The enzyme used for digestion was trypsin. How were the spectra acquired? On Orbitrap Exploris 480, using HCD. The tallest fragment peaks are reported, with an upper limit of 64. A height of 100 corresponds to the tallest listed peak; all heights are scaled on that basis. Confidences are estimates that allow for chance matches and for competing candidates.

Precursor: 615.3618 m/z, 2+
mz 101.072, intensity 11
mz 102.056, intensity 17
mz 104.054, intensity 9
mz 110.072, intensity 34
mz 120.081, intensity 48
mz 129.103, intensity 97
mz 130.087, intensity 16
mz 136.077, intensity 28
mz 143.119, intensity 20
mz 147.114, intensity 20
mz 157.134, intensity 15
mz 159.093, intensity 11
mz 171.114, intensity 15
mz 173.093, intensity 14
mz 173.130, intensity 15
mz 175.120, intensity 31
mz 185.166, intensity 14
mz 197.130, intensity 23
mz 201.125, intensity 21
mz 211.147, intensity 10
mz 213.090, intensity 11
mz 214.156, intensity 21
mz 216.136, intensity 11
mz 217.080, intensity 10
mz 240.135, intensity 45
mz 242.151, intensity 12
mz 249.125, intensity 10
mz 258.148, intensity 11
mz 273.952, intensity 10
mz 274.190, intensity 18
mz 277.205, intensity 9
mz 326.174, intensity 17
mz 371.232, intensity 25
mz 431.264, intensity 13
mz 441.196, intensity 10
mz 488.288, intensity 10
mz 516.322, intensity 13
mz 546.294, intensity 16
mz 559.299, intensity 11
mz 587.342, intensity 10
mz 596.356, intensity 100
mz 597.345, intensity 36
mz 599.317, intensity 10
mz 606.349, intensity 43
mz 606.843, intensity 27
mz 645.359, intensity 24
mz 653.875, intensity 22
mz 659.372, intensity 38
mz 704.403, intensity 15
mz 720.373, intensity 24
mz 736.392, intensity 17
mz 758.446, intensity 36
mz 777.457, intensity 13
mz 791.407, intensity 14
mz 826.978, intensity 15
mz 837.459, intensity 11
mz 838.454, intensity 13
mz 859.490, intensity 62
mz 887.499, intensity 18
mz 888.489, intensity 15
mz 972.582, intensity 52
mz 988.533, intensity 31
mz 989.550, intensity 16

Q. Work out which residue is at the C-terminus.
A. R, that is, arginine.

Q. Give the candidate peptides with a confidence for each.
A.
- EKLTIEDLIR, almost certain

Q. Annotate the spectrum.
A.
m/z 175.120: y1
m/z 516.322: y4
m/z 645.359: y5
m/z 758.446: y6
m/z 859.490: y7
m/z 972.582: y8
m/z 258.148: b2
m/z 371.232: b3
m/z 240.135: b2-H2O
m/z 102.056: a1
m/z 606.843: prec-NH3^2